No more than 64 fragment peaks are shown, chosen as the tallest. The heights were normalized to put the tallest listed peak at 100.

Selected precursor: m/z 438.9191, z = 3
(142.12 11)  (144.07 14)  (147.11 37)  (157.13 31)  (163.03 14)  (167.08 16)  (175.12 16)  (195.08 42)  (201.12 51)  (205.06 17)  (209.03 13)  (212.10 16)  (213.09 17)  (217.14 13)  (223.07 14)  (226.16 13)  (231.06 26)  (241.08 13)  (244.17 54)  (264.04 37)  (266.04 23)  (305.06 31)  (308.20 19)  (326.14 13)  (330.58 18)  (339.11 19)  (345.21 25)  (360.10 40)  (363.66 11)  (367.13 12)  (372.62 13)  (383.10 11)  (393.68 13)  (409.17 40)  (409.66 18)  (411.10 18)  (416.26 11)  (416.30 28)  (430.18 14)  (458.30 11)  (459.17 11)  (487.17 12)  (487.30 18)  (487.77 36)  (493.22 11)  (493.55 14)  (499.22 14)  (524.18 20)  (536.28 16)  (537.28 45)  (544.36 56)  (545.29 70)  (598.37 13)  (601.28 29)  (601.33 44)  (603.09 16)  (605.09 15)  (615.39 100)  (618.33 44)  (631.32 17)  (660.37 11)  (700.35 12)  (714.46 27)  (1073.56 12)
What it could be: {"LKDDEVAQLRK": 0.99}
Mods: none
Calculated monoisotopic mass: 1313.7303 Da
Precursor mass error: +3.9 ppm
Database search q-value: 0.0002
Taxon: Mus musculus
Neutral mass: 1313.735 Da
Order not fixed by the main ion series: D3-E5, L9-R10
Annotated peaks:
(142.12 11)(?)  (144.07 14)(?)  (147.11 37)(y1)  (157.13 31)(?)  (163.03 14)(?)  (167.08 16)(?)  (175.12 16)(?)  (195.08 42)(?)  (201.12 51)(?)  (205.06 17)(?)  (209.03 13)(?)  (212.10 16)(?)  (213.09 17)(?)  (217.14 13)(?)  (223.07 14)(?)  (226.16 13)(?)  (231.06 26)(?)  (241.08 13)(?)  (244.17 54)(?)  (264.04 37)(?)  (266.04 23)(?)  (305.06 31)(?)  (308.20 19)(y5^2+)  (326.14 13)(?)  (330.58 18)(?)  (339.11 19)(?)  (345.21 25)(?)  (360.10 40)(int DDE)  (363.66 11)(?)  (367.13 12)(?)  (372.62 13)(?)  (383.10 11)(?)  (393.68 13)(?)  (409.17 40)(?)  (409.66 18)(?)  (411.10 18)(?)  (416.26 11)(?)  (416.30 28)(y3)  (430.18 14)(?)  (458.30 11)(?)  (459.17 11)(int DDEV)  (487.17 12)(?)  (487.30 18)(?)  (487.77 36)(?)  (493.22 11)(?)  (493.55 14)(?)  (499.22 14)(?)  (524.18 20)(?)  (536.28 16)(?)  (537.28 45)(y9^2+)  (544.36 56)(y4)  (545.29 70)(?)  (598.37 13)(y5-17)  (601.28 29)(b5)  (601.33 44)(y10^2+)  (603.09 16)(?)  (605.09 15)(?)  (615.39 100)(y5)  (618.33 44)(?)  (631.32 17)(?)  (660.37 11)(?)  (700.35 12)(b6)  (714.46 27)(y6)  (1073.56 12)(y9)

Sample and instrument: The sample originates from Mus musculus. 5 µL CSF digested with LysC/trypsin in ammonium bicarbonate with deoxycholate, reduced and alkylated, STAGE-tip C18 desalting; EASY-nLC 1000, 120 min gradient, Q Exactive HF, DDA and DIA; label-free quantification. The peptides result from digestion with trypsin. Spectra were acquired by HCD fragmentation; the instrument was Q Exactive HF.